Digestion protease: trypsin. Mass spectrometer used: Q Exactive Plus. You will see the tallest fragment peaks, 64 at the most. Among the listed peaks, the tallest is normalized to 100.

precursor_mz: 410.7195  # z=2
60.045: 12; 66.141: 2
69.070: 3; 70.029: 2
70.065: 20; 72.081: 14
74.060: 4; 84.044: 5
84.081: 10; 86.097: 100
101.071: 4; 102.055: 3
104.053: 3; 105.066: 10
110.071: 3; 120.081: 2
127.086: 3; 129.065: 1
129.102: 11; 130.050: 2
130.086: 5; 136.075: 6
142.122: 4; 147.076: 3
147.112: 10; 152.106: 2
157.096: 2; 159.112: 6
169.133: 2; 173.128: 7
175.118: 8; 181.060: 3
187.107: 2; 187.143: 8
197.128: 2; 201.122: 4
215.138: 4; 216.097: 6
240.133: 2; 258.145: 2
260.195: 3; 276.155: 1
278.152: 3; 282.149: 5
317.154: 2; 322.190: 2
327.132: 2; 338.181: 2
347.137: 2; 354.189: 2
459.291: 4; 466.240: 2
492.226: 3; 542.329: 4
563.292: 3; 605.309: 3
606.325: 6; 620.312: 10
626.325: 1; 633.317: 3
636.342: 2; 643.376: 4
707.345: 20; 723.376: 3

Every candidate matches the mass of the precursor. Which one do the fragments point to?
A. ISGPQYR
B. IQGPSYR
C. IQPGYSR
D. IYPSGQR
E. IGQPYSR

Option A, ISGPQYR. b and y ions that find a matching peak: 9 for A, 3 for B, 2 for C, 2 for D and 2 for E.

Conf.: almost certain
Fragment annotation:
ion	m/z
imm L/I	86.097
y6	707.345
imm P	70.065
imm S	60.045
y5	620.312
y1	175.118
a2	173.128
imm Y	136.075
y4 2+	282.149
imm Q-NH3	84.044
imm Q	101.071
b2	201.122
y4	563.292
b3	258.145
y2	338.181
b3-H2O	240.133
y3	466.240